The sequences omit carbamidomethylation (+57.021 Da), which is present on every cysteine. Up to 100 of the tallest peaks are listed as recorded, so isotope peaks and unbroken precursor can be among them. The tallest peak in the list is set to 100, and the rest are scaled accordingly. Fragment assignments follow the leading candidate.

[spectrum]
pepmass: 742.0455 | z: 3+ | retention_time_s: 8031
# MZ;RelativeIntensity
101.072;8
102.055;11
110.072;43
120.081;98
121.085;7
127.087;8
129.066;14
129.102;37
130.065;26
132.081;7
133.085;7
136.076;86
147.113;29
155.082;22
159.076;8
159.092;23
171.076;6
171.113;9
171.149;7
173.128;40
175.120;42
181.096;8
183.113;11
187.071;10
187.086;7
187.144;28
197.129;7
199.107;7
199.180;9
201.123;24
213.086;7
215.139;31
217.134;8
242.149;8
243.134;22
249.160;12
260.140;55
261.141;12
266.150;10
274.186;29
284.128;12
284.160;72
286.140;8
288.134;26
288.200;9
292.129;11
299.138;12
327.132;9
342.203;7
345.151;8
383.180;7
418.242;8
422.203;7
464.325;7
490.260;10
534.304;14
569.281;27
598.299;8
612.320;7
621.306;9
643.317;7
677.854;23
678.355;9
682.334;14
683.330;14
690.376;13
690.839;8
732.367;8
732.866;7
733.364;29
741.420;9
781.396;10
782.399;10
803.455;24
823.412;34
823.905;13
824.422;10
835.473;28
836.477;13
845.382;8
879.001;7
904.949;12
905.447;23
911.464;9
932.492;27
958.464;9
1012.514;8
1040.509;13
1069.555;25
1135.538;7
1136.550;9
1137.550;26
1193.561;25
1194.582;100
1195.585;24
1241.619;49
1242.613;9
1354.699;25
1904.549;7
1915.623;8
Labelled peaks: 175.120 = y1 +R, 274.186 = y2 +V, 490.260 = y4 +SE, 690.376 = y6 +SL, 803.455 = y7 +L, 932.492 = y8 +E, 1069.555 = y9 +H, 1241.619 = y11 +GD, 621.306 = y11²⁺, 1354.699 = y12 +L, 677.854 = y12²⁺, 823.412 = y14²⁺ +YQ, 904.949 = y15²⁺ +Y, 201.123 = b2 +IS, 733.364 = y13-NH3²⁺, 183.113 = b2-H2O, 284.160 = b3-H2O, 1136.550 = b10-H2O, 1137.550 = b10-NH3, 173.128 = a2, 286.140 = internal-LGD, 101.072 = immonium Q, 102.055 = immonium E, 110.072 = immonium H, 136.076 = immonium Y, 678.355 = y12²⁺+i, 905.447 = y15²⁺+i, 1242.613 = y11+i
Suggested sequence: ISTLYYQLGDHELSLSEVR at M+1, 90%
Explained intensity: 40%
Bond coverage: 12 of 18
Source protein: DnaJ homolog subfamily C member 3 (DNAJC3, Q13217)
Species: Homo sapiens

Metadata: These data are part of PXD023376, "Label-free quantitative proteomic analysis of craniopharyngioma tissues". The sample was obtained from Homo sapiens. The enzyme used for digestion was trypsin. MS instrument: Q Exactive Plus | fragmentation: HCD.